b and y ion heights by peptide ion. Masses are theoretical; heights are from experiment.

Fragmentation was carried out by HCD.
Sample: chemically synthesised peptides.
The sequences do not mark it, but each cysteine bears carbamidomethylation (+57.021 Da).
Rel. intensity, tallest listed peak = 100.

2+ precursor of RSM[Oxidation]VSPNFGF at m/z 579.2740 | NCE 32
m=166.09 h=50 (y1)
m=223.11 h=33 (y2)
m=289.14 h=9 (b5 2+)
m=370.18 h=7 (y3)
m=391.18 h=3 (b3)
m=394.69 h=5 (b7 2+)
m=468.22 h=14 (b8 2+)
m=490.24 h=13 (b4)
m=496.73 h=3 (b9 2+)
m=577.28 h=54 (b5)
m=581.27 h=7 (y5)
m=668.30 h=2 (y6)
m=788.37 h=100 (b7)
m=935.44 h=17 (b8)
m=992.46 h=17 (b9)

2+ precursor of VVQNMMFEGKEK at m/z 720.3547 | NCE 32
m=147.11 h=30 (y1)
m=199.14 h=48 (b2)
m=276.16 h=16 (y2)
m=327.20 h=22 (b3)
m=441.25 h=13 (b4)
m=461.27 h=54 (y4)
m=557.26 h=7 (y9 2+)
m=572.29 h=24 (b5)
m=590.31 h=40 (y5)
m=621.29 h=22 (y10 2+)
m=670.82 h=16 (y11 2+)
m=737.38 h=63 (y6)
m=868.42 h=87 (y7)
m=999.46 h=49 (y8)
m=1113.51 h=100 (y9)
m=1241.57 h=54 (y10)

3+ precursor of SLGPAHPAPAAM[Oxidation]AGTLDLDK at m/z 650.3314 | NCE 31
m=147.11 h=19 (y1)
m=201.12 h=58 (b2)
m=258.14 h=10 (b3)
m=262.14 h=31 (y2)
m=352.69 h=2 (y6 2+)
m=366.20 h=4 (b8 2+)
m=375.22 h=36 (y3)
m=414.72 h=4 (b9 2+)
m=426.23 h=2 (b5)
m=450.24 h=15 (b10 2+)
m=485.76 h=40 (b11 2+)
m=490.25 h=43 (y4)
m=525.76 h=3 (y10 2+)
m=559.28 h=20 (b12 2+)
m=563.29 h=33 (b6)
m=594.80 h=3 (b13 2+)
m=603.33 h=25 (y5)
m=609.81 h=26 (y12 2+)
m=660.35 h=3 (b7)
m=673.83 h=2 (b15 2+)
m=693.85 h=3 (y14 2+)
m=704.38 h=26 (y6)
m=730.37 h=4 (b16 2+)
m=731.38 h=35 (b8)
m=761.40 h=100 (y7)
m=828.44 h=1 (b9)
m=832.44 h=97 (y8)
m=846.42 h=6 (y17 2+)
m=874.94 h=50 (y18 2+)
m=899.47 h=38 (b10)
m=931.48 h=1 (y19 2+)
m=970.51 h=71 (b11)
m=979.48 h=19 (y9)
m=1050.51 h=8 (y10)
m=1117.55 h=5 (b12)
m=1121.55 h=4 (y11)
m=1188.58 h=1 (b13)
m=1218.60 h=8 (y12)
m=1289.64 h=2 (y13)
m=1386.69 h=16 (y14)

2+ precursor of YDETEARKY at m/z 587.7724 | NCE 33
m=182.08 h=7 (y1)
m=279.10 h=79 (b2)
m=310.18 h=7 (y2)
m=384.21 h=12 (y6 2+)
m=408.14 h=17 (b3)
m=448.73 h=24 (y7 2+)
m=466.28 h=6 (y3)
m=497.24 h=8 (b8 2+)
m=506.24 h=58 (y8 2+)
m=537.31 h=45 (y4)
m=666.36 h=60 (y5)
m=767.40 h=92 (y6)
m=865.37 h=7 (b7)
m=896.45 h=100 (y7)
m=993.46 h=14 (b8)
m=1011.47 h=89 (y8)

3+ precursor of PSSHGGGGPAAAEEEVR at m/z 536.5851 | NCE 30
m=175.12 h=16 (y1)
m=185.09 h=12 (b2)
m=205.10 h=2 (b4 2+)
m=274.19 h=23 (y2)
m=319.14 h=24 (b8 2+)
m=366.68 h=6 (y6 2+)
m=367.66 h=39 (b9 2+)
m=402.20 h=4 (y7 2+)
m=403.18 h=83 (b10 2+)
m=403.23 h=12 (y3)
m=409.18 h=3 (b4)
m=438.70 h=52 (b11 2+)
m=474.22 h=10 (b12 2+)
m=486.24 h=10 (y9 2+)
m=523.23 h=4 (b6)
m=532.27 h=55 (y4)
m=538.74 h=3 (b13 2+)
m=580.25 h=4 (b7)
m=637.27 h=75 (b8)
m=661.32 h=90 (y5)
m=712.33 h=3 (y15 2+)
m=732.35 h=100 (y6)
m=755.85 h=4 (y16 2+)
m=803.39 h=68 (y7)
m=805.36 h=44 (b10)
m=874.43 h=24 (y8)
m=876.40 h=26 (b11)
m=947.43 h=7 (b12)

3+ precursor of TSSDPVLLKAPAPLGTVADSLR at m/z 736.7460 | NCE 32
m=175.12 h=8 (y1)
m=189.09 h=45 (b2)
m=276.12 h=1 (b3)
m=375.24 h=31 (y3)
m=391.15 h=27 (b4)
m=488.20 h=3 (b5)
m=490.26 h=13 (y4)
m=506.79 h=3 (b10 2+)
m=514.79 h=45 (y10 2+)
m=550.31 h=3 (y11 2+)
m=555.31 h=1 (b11 2+)
m=561.30 h=49 (y5)
m=587.27 h=9 (b6)
m=590.83 h=3 (b12 2+)
m=598.84 h=7 (y12 2+)
m=634.35 h=4 (y13 2+)
m=639.36 h=2 (b13 2+)
m=660.37 h=29 (y6)
m=698.40 h=17 (y14 2+)
m=700.35 h=14 (b7)
m=754.94 h=9 (y15 2+)
m=761.42 h=24 (y7)
m=811.49 h=8 (y16 2+)
m=813.44 h=11 (b8)
m=818.44 h=100 (y8)
m=861.02 h=2 (y17 2+)
m=909.55 h=23 (y18 2+)
m=931.52 h=27 (y9)
m=941.53 h=3 (b9)
m=967.06 h=3 (y19 2+)
m=1010.58 h=11 (y20 2+)
m=1012.57 h=15 (b10)
m=1028.57 h=42 (y10)
m=1054.09 h=1 (y21 2+)
m=1099.61 h=10 (y11)
m=1109.62 h=3 (b11)
m=1180.66 h=18 (b12)
m=1196.66 h=73 (y12)
m=1267.70 h=29 (y13)
m=1395.80 h=8 (y14)
m=1508.88 h=4 (y15)

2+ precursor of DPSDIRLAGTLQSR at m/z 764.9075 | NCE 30
m=175.12 h=1 (y1)
m=557.84 h=25 (y10 2+)
m=707.39 h=100 (y13 2+)
m=732.40 h=1 (y7)
m=845.48 h=1 (y8)

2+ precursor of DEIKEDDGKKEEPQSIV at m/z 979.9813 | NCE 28
m=358.16 h=9 (b3)
m=446.26 h=1 (y4)
m=486.26 h=3 (b4)
m=543.31 h=32 (y5)
m=615.30 h=11 (b5)
m=672.36 h=3 (y6)
m=708.83 h=3 (b12 2+)
m=730.33 h=12 (b6)
m=737.36 h=1 (y13 2+)
m=757.35 h=1 (b13 2+)
m=801.40 h=22 (y7)
m=821.38 h=25 (b14 2+)
m=845.35 h=20 (b7)
m=857.95 h=19 (y15 2+)
m=864.90 h=32 (b15 2+)
m=921.44 h=100 (b16 2+)
m=922.47 h=11 (y16 2+)
m=929.49 h=9 (y8)
m=1030.47 h=9 (b9)
m=1114.61 h=11 (y10)
m=1158.56 h=4 (b10)
m=1229.64 h=7 (y11)
m=1287.61 h=4 (b11)
m=1344.66 h=4 (y12)
m=1416.65 h=11 (b12)
m=1473.71 h=4 (y13)

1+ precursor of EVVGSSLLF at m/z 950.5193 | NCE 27
m=166.09 h=3 (y1)
m=229.12 h=32 (b2)
m=279.17 h=22 (y2)
m=328.19 h=19 (b3)
m=385.21 h=24 (b4)
m=392.25 h=5 (y3)
m=472.24 h=32 (b5)
m=479.29 h=5 (y4)
m=559.27 h=43 (b6)
m=566.32 h=4 (y5)
m=623.34 h=15 (y6)
m=672.36 h=100 (b7)
m=722.41 h=41 (y7)
m=785.44 h=58 (b8)

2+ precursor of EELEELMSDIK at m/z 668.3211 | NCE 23
m=147.11 h=21 (y1)
m=259.09 h=66 (b2)
m=260.20 h=19 (y2)
m=353.69 h=1 (y6 2+)
m=372.18 h=36 (b3)
m=375.22 h=16 (y3)
m=462.26 h=70 (y4)
m=482.74 h=8 (y8 2+)
m=501.22 h=10 (b4)
m=539.28 h=41 (y9 2+)
m=593.30 h=93 (y5)
m=603.80 h=2 (y10 2+)
m=630.26 h=8 (b5)
m=706.38 h=83 (y6)
m=743.35 h=11 (b6)
m=835.42 h=100 (y7)
m=874.39 h=6 (b7)
m=961.42 h=2 (b8)
m=964.47 h=71 (y8)
m=1076.45 h=5 (b9)
m=1077.55 h=64 (y9)
m=1189.53 h=3 (b10)
m=1206.59 h=1 (y10)

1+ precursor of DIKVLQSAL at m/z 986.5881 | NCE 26
m=229.12 h=2 (b2)
m=357.21 h=19 (b3)
m=418.23 h=9 (y4)
m=456.28 h=100 (b4)
m=531.31 h=18 (y5)
m=569.37 h=83 (b5)
m=630.38 h=16 (y6)
m=697.42 h=74 (b6)
m=758.48 h=33 (y7)
m=784.46 h=46 (b7)
m=855.49 h=87 (b8)
m=871.56 h=25 (y8)

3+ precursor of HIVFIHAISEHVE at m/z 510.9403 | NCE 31
m=148.06 h=46 (y1)
m=247.13 h=39 (y2)
m=251.15 h=67 (b2)
m=350.22 h=14 (b3)
m=374.22 h=100 (b6 2+)
m=384.19 h=20 (y3)
m=409.74 h=59 (b7 2+)
m=461.22 h=41 (y8 2+)
m=466.28 h=18 (b8 2+)
m=497.29 h=44 (b4)
m=509.80 h=12 (b9 2+)
m=513.23 h=4 (y4)
m=517.77 h=27 (y9 2+)
m=574.32 h=67 (b10 2+)
m=600.26 h=21 (y5)
m=610.37 h=74 (b5)
m=640.84 h=34 (y11 2+)
m=642.85 h=46 (b11 2+)
m=697.38 h=13 (y12 2+)
m=713.35 h=36 (y6)
m=747.43 h=5 (b6)
m=784.38 h=51 (y7)
m=818.47 h=4 (b7)
m=921.44 h=14 (y8)
m=1034.53 h=7 (y9)
m=1147.63 h=13 (b10)

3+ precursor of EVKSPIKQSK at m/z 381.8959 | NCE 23
m=147.11 h=25 (y1)
m=234.14 h=17 (y2)
m=245.65 h=17 (y4 2+)
m=350.72 h=8 (y6 2+)
m=362.20 h=25 (y3)
m=394.24 h=33 (y7 2+)
m=458.28 h=50 (y8 2+)
m=490.30 h=100 (y4)
m=499.29 h=42 (b9 2+)
m=507.82 h=17 (y9 2+)
m=603.38 h=17 (y5)
m=700.44 h=8 (y6)

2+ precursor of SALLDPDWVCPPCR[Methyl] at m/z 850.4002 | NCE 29
m=159.08 h=8 (b2)
m=272.16 h=42 (b3)
m=385.24 h=7 (b4)
m=446.22 h=2 (y3)
m=494.73 h=2 (y7 2+)
m=500.27 h=10 (b5)
m=543.27 h=39 (y4)
m=600.77 h=25 (y9 2+)
m=658.28 h=8 (y10 2+)
m=703.30 h=33 (y5)
m=802.37 h=19 (y6)
m=898.43 h=5 (b8)
m=988.45 h=18 (y7)
m=997.50 h=4 (b9)
m=1103.48 h=7 (y8)
m=1157.53 h=3 (b10)
m=1200.53 h=100 (y9)
m=1315.56 h=32 (y10)
m=1428.64 h=7 (y11)